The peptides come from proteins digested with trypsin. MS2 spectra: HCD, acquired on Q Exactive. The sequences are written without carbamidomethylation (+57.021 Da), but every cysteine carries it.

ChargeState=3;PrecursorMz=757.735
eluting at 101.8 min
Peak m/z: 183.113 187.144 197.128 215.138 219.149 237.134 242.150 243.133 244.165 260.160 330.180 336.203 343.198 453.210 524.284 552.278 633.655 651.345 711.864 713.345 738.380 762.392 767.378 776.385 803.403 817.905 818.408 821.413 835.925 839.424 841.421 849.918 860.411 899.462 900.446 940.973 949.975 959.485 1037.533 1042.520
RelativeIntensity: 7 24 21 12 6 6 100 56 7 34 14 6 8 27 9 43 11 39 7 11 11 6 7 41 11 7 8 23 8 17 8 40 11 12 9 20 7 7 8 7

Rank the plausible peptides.
1. SEVHVVSTPTKDAAEFVTIQL (prob. 99%)

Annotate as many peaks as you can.
int(TI-28) at 187.144, int(TI-18) at 197.128, int(TI) at 215.138, int(VH) at 237.134, y2-18 at 242.150, y2-17 at 243.133, y2 at 260.160, int(VHV) at 336.203, int(TIQ) at 343.198, b4 at 453.210, a5 at 524.284, b5 at 552.278, b6 at 651.345, b14^2 at 711.864, b7 at 738.380, b15-18^2 at 767.378, b15^2 at 776.385, b8-18 at 821.413, b8 at 839.424, b16^2 at 849.918, b17^2 at 899.462, b18-18^2 at 940.973, b18^2 at 949.975, b10 at 1037.533

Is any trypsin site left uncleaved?
Yes: after K11 (1 in all).

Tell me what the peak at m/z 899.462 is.
Ion b17^2 is the peak at m/z 899.462: the first 17 residues (SEVHVVSTPTKDAAEFV), charge 2+.

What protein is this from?
Vitellogenin (NEMVEDRAFT_v1g205229, A7S177), residues 1104 to 1124.

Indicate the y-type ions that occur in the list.
y2.